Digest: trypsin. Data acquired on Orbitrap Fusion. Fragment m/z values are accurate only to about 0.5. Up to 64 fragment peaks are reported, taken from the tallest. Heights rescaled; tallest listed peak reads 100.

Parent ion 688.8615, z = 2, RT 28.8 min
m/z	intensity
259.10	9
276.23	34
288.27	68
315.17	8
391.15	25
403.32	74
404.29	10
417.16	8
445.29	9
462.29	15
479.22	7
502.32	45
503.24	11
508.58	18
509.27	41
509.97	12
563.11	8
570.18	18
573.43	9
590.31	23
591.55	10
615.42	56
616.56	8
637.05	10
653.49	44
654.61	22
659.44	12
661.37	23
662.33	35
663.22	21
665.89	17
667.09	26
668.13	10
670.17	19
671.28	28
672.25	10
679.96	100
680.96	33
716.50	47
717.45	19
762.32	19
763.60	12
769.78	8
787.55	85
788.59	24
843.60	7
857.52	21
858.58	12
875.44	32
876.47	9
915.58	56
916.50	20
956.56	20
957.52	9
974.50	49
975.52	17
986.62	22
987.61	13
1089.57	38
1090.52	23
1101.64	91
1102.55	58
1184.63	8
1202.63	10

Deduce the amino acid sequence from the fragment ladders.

The precursor appears at m/z 688.8615 with charge 2+; its neutral mass is 1375.708 Da.

The y ladder begins at 19.018 (water plus a proton) and is read from the C-terminus:
y2 288.27: +269.25 = maybe L/I + R; order not shown
y3 403.32: +115.05 = D
y4 502.32: +99.00 = V
y5 615.42: +113.10 = L/I
y6 716.50: +101.08 = T
y7 787.55: +71.05 = A
y8 915.58: +128.03 = K/Q
y9 986.62: +71.04 = A
y10 1101.64: +115.02 = D
Whole peptide (MH+) minus the last y ion: 275.08 = maybe C(+57.02) + D, or F + K/Q, or K/Q + M(+15.99); order not shown

From a start of one proton (1.007), the b ions read from the N-terminal end:
b2 276.23: +275.22 = maybe C(+57.02) + D, or F + K/Q, or K/Q + M(+15.99); order not shown
b3 391.15: +114.92 = D
b4 462.29: +71.14 = A
b5 590.31: +128.02 = K/Q
b6 661.37: +71.06 = A
b7 762.32: +100.95 = T
b8 875.44: +113.12 = L/I
b9 974.50: +99.06 = V
b10 1089.57: +115.07 = D
b11 1202.63: +113.06 = L/I
MH+ - H2O - last b ion: 156.08 = R

Combined: [gap 275.22]DA(K/Q)ATLVDLR. These steps give only the mass of each gap. Each L may be isoleucine.

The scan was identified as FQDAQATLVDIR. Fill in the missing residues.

Gap 275.22 -> FQ (275.127)
Total: 1375.710 Da calculated, 1375.708 Da from the precursor.

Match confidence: 99%
Fragment matches: 679.96 (parent-H2O(2+)); 1101.64 (y10); 787.55 (y7); 403.32 (y3); 288.27 (y2); 1102.55 (y10 iso1); 615.42 (y5); 915.58 (y8); 974.50 (b9); 716.50 (y6); 502.32 (y4); 1089.57 (b10); 276.23 (b2); 875.44 (b8); 391.15 (b3); 788.59 (y7 iso1); 1090.52 (b10 iso1); 590.31 (b5); 661.37 (b6); 986.62 (y9); 857.52 (b8-H2O); 956.56 (b9-H2O); 916.50 (y8 iso1); 762.32 (b7); 717.45 (y6 iso1); 975.52 (b9 iso1); 462.29 (b4); 987.61 (y9 iso1); 858.58 (b8-H2O iso1); 503.24 (y4 iso1); 404.29 (y3 iso1); 1202.63 (b11); 259.10 (b2-NH3); 876.47 (b8 iso1); 445.29 (b4-NH3); 616.56 (y5 iso1); 1184.63 (b11-H2O)